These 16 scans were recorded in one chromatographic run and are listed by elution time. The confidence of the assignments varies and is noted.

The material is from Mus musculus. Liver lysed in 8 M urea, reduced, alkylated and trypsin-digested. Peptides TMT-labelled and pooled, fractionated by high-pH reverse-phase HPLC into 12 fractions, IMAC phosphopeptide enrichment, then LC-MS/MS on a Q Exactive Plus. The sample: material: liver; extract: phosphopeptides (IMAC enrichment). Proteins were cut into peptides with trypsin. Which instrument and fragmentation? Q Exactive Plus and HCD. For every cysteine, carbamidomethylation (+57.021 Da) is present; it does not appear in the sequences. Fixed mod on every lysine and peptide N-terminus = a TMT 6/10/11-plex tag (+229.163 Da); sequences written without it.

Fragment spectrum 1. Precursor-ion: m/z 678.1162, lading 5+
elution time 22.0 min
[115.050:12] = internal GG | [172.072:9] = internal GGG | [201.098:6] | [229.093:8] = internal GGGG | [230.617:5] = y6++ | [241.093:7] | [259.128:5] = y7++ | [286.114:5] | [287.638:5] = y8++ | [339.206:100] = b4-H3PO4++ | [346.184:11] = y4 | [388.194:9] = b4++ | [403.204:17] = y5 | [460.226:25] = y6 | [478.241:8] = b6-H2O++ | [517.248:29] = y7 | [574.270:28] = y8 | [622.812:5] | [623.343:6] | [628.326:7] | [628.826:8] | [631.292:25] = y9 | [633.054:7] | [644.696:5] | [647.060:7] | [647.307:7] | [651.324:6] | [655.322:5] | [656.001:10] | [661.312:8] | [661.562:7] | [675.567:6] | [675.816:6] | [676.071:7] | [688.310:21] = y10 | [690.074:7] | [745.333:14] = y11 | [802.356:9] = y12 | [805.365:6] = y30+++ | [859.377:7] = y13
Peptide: RAHT[+79.9663]PTPGIYM[+15.9949]GRPTHSGGGGGGGGGGGGGGGGGGR
Estimated probability: 85%
Competing matches: n/a
Protein's organism: Mus musculus
Neutral mass: 3385.545 Da

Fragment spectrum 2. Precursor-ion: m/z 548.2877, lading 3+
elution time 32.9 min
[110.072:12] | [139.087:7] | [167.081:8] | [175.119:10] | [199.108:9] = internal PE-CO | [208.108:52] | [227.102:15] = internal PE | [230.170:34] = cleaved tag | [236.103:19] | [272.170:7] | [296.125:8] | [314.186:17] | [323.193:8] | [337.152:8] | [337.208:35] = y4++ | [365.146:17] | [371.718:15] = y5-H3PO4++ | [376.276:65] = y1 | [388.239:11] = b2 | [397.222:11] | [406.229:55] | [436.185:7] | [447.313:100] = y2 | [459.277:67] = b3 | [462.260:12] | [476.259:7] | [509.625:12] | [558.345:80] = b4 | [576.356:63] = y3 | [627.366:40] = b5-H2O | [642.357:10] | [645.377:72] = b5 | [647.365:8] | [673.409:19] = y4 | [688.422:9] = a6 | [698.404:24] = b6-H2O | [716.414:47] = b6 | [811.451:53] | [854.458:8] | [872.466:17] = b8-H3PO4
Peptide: SAAVSASS[+79.9663]PEAK
Estimated probability: 95%
Competing matches: n/a
Protein's organism: Mus musculus
Neutral mass: 1641.841 Da

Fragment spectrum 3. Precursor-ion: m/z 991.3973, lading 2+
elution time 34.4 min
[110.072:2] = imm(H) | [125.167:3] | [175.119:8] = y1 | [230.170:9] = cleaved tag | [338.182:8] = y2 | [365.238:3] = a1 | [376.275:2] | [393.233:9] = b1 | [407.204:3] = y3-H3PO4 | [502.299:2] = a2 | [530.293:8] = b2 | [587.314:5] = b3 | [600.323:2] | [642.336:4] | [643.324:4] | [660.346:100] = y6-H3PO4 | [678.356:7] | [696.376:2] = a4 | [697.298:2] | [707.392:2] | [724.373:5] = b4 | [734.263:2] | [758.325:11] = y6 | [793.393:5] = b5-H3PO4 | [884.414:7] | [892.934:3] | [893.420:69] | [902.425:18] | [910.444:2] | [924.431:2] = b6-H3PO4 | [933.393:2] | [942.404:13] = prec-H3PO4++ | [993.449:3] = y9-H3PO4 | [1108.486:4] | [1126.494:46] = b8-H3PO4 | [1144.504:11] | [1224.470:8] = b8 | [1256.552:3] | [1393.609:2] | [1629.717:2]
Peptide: YHGHS[+79.9663]MSDPGVS[+79.9663]YR
Estimated probability: 99%
Competing matches: n/a
Protein's organism: Mus musculus
Neutral mass: 1980.780 Da

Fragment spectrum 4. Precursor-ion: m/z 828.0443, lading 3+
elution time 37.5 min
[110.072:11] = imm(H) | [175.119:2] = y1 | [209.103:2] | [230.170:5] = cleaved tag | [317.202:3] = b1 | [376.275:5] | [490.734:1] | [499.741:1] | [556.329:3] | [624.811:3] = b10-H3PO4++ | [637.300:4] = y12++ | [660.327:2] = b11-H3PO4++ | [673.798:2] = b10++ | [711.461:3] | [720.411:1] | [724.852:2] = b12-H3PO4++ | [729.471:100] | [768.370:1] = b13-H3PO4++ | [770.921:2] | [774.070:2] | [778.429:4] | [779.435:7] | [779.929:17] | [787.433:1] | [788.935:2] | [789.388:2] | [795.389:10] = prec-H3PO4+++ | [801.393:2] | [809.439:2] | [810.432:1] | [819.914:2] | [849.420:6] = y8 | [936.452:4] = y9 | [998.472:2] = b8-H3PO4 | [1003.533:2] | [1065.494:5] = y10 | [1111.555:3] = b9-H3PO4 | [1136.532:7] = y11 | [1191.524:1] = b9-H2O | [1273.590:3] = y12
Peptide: SPS[+79.9663]ANENSLHAESPGFSQASR
Estimated probability: 45%
Competing matches: SPSANENS[+79.9663]LHAESPGFSQASR (prob. 30%); S[+79.9663]PSANENSLHAESPGFSQASR (prob. 10%)
These differ only in where the modification sits.
Protein's organism: Mus musculus
Neutral mass: 2481.111 Da

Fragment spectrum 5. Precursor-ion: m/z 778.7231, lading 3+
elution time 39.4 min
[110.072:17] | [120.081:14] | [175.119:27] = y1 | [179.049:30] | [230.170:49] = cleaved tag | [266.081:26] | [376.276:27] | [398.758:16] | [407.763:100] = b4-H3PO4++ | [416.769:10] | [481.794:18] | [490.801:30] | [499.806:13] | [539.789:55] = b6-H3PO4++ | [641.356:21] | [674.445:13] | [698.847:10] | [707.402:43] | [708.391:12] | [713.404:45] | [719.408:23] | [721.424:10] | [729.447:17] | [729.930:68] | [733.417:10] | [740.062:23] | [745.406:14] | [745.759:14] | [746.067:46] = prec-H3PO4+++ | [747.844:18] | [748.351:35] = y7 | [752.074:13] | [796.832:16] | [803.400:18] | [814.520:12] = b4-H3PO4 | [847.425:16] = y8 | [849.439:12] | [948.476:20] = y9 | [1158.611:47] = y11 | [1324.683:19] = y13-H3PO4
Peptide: KASS[+79.9663]PS[+79.9663]PLTVGTAESQR
Estimated probability: 85%
Competing matches: KAS[+79.9663]SPS[+79.9663]PLTVGTAESQR (prob. 5%)
These differ only in where the modification sits.
Protein's organism: Mus musculus
Neutral mass: 2333.147 Da

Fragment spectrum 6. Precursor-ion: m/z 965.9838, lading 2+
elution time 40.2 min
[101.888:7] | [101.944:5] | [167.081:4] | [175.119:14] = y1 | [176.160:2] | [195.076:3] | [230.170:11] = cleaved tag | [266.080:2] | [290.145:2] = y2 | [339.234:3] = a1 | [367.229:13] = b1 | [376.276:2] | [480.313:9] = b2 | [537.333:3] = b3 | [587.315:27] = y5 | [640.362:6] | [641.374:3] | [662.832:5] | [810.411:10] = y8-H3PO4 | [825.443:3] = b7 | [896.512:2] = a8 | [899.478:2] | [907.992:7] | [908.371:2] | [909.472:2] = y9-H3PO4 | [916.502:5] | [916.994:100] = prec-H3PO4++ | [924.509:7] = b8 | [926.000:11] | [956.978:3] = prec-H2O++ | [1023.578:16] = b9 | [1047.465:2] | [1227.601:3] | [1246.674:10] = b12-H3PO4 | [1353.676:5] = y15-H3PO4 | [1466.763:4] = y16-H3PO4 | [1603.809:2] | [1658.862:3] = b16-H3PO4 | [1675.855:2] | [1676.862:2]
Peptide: HLGGSGSVVPGS[+79.9663]PSLDR
Estimated probability: 99%
Competing matches: n/a
Protein's organism: Mus musculus
Neutral mass: 1929.953 Da

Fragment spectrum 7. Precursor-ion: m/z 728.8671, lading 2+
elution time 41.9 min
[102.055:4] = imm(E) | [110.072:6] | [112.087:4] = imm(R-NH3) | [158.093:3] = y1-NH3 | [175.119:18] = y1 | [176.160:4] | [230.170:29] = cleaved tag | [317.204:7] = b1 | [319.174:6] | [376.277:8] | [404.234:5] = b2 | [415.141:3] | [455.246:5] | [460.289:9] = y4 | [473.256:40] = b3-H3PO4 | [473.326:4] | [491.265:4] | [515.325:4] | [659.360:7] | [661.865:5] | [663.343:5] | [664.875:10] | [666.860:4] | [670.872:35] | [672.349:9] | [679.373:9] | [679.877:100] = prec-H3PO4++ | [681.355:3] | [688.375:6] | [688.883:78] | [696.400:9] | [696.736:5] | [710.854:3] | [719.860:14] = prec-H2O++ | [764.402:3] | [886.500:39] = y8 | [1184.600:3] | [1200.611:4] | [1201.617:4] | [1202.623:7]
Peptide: SSS[+79.9663]PVTELTAR
Estimated probability: 98%
Competing matches: n/a
Protein's organism: Mus musculus
Neutral mass: 1455.720 Da

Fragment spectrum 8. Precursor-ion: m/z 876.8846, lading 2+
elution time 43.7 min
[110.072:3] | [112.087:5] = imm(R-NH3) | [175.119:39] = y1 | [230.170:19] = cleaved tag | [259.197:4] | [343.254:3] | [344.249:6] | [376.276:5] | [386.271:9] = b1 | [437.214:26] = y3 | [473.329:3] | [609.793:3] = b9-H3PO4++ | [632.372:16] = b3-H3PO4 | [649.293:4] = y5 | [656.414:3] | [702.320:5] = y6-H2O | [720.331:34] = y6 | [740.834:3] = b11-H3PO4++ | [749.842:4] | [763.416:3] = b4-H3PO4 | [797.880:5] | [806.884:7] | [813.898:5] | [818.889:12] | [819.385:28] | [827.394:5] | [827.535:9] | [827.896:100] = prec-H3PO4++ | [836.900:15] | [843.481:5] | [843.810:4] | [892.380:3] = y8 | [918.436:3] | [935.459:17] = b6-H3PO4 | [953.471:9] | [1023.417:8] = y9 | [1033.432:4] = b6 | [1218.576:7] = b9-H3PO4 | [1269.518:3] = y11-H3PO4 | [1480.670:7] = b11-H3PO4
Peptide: RYT[+79.9663]MGDAPDFDR
Estimated probability: 99%
Competing matches: n/a
Neutral mass: 1751.755 Da

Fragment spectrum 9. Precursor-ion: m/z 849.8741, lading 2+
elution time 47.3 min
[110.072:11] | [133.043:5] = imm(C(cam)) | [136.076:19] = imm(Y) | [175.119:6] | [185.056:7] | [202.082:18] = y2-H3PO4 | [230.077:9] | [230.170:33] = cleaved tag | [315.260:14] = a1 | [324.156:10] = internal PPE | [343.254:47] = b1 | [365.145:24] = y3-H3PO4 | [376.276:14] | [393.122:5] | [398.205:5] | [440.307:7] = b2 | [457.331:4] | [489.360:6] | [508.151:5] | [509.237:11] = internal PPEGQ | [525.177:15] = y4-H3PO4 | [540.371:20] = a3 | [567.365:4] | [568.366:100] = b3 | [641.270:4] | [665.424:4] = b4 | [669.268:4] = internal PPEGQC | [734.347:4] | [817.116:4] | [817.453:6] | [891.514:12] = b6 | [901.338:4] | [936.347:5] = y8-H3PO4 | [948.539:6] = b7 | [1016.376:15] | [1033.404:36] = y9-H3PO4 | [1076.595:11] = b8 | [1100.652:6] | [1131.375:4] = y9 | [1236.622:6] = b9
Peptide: LPQPPEGQCYS[+79.9663]N
Estimated probability: 99%
Competing matches: n/a
Neutral mass: 1697.734 Da

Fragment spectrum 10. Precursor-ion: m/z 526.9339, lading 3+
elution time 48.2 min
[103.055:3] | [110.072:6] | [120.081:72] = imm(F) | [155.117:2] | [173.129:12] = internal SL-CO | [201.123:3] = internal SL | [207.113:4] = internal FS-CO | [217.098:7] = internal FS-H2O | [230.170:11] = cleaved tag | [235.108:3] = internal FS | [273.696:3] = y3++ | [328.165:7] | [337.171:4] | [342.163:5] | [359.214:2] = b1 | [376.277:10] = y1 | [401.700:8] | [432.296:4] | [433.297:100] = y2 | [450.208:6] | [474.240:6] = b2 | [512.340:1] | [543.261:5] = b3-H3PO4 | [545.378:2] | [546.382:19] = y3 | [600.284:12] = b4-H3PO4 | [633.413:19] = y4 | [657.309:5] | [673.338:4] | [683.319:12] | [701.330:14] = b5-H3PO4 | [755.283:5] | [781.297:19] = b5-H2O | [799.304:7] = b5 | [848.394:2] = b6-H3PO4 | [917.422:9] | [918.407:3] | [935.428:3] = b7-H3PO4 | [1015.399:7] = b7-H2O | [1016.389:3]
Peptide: EDS[+79.9663]GTFSLGK
Estimated probability: 99%
Competing matches: n/a
Protein's organism: Mus musculus
Neutral mass: 1577.780 Da

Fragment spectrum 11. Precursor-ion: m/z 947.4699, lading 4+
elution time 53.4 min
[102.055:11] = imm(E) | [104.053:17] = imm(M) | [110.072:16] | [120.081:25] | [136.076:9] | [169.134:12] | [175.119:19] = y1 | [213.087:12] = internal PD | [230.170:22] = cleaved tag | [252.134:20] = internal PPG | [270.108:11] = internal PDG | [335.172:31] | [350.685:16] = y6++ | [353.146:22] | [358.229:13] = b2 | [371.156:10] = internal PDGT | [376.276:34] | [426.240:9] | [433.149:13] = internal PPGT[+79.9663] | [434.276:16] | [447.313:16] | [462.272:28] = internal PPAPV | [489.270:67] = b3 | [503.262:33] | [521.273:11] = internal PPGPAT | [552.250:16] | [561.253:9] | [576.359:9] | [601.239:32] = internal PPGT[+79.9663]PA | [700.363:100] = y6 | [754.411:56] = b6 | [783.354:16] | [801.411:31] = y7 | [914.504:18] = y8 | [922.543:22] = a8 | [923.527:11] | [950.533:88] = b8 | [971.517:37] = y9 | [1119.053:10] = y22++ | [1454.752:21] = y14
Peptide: GAMPPAPVPPGT[+79.9663]PAPPGPATMMPDGTLGLTPPTTER
Estimated probability: 90%
Competing matches: n/a
Protein's organism: Mus musculus
Neutral mass: 3785.850 Da

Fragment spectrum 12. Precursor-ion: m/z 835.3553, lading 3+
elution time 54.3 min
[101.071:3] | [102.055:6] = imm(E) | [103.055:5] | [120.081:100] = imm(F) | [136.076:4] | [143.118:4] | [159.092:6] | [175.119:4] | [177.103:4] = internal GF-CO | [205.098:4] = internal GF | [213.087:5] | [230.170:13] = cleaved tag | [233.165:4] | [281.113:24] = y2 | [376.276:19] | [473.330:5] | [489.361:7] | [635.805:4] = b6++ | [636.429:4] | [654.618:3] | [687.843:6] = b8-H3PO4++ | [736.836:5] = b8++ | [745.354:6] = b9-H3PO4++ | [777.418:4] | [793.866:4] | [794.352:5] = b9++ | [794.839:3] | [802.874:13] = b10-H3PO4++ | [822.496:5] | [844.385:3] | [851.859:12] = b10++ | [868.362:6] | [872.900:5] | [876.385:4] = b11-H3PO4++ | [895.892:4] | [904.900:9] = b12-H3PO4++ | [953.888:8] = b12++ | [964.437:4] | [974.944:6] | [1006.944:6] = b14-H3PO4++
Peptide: KEES[+79.9663]EESDDDM[+15.9949]GFGLFD
Estimated probability: 80%
Competing matches: KEESEES[+79.9663]DDDM[+15.9949]GFGLFD (prob. 20%)
These differ only in where the modification sits.
Neutral mass: 2503.044 Da

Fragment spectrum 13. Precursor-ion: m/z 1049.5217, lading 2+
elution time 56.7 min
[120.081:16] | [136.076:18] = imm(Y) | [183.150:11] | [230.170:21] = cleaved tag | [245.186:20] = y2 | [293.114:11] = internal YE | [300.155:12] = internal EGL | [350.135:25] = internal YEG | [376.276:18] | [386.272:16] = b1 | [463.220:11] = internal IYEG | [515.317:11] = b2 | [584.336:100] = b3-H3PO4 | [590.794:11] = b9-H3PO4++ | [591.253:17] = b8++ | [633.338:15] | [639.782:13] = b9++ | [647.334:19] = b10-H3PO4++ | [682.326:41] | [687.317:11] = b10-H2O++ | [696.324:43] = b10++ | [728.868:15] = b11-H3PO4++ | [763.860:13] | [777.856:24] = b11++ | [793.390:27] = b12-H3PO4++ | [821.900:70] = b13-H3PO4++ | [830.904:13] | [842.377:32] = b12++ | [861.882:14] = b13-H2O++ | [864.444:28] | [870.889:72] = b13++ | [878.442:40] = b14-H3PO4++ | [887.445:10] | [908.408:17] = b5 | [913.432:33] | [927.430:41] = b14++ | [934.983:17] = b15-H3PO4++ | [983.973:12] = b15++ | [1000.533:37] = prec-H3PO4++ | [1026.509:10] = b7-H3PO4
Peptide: RES[+79.9663]PESEGPIYEGLIL
Estimated probability: 98%
Competing matches: n/a
Protein's organism: Mus musculus
Neutral mass: 2097.029 Da

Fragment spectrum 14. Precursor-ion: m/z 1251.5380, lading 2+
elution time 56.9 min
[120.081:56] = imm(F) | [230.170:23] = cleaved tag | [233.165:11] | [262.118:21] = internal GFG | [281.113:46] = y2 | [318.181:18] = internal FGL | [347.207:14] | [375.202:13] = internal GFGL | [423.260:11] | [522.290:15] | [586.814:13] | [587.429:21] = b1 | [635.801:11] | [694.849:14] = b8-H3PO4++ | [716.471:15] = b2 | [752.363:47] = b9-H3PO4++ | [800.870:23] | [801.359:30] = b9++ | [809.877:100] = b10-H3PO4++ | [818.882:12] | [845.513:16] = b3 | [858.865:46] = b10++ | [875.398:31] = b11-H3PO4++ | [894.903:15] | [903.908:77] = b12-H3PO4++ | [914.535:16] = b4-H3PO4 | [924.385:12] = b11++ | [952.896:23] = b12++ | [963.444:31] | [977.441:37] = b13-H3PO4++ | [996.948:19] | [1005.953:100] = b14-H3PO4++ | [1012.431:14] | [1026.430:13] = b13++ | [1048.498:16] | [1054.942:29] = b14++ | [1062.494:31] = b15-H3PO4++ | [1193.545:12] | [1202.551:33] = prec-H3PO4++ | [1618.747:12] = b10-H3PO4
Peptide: KEES[+79.9663]EESEDDMGFGLFD
Estimated probability: 99%
Competing matches: n/a
Protein's organism: Mus musculus
Neutral mass: 2501.061 Da

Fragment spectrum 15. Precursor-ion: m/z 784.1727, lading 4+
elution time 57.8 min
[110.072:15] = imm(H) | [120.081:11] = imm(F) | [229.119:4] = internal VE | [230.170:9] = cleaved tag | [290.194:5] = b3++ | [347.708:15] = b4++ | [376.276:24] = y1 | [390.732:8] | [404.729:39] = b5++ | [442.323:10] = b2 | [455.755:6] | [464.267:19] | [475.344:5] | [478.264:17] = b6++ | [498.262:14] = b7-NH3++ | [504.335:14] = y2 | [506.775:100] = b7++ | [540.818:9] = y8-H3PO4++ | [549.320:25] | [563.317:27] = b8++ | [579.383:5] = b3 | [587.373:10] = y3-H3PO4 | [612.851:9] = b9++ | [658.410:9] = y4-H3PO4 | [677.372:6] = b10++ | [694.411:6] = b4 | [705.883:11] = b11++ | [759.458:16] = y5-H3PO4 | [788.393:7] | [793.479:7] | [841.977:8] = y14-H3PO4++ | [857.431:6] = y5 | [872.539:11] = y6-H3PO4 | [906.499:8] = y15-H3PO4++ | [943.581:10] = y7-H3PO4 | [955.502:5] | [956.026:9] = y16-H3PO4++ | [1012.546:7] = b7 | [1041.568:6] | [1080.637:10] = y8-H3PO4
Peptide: VIHDNFGIVEGLMTTVHAITAT[+79.9663]QK
Estimated probability: 98%
Competing matches: n/a
Neutral mass: 3132.662 Da

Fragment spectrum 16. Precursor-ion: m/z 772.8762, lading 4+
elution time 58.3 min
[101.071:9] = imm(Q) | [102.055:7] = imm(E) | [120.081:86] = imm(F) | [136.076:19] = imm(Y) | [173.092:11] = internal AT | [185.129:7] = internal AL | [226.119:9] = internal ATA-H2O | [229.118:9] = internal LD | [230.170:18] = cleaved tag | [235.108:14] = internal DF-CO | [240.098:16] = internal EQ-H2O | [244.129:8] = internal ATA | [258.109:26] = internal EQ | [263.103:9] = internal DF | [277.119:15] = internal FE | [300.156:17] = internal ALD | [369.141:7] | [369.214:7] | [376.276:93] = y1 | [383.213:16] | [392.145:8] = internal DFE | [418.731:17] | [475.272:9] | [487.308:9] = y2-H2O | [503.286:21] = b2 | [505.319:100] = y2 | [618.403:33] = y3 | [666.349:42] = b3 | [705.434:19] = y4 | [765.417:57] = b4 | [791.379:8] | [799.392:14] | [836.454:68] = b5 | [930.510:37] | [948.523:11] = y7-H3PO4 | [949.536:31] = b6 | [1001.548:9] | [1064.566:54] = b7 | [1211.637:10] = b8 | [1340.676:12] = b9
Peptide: LCYVALDFEQEMATAASS[+79.9663]SSLEK
Estimated probability: 35%
Competing matches: LCYVALDFEQEMATAAS[+79.9663]SSSLEK (prob. 30%); LCYVALDFEQEMATAASSS[+79.9663]SLEK (prob. 30%)
These differ only in where the modification sits.
Neutral mass: 3087.476 Da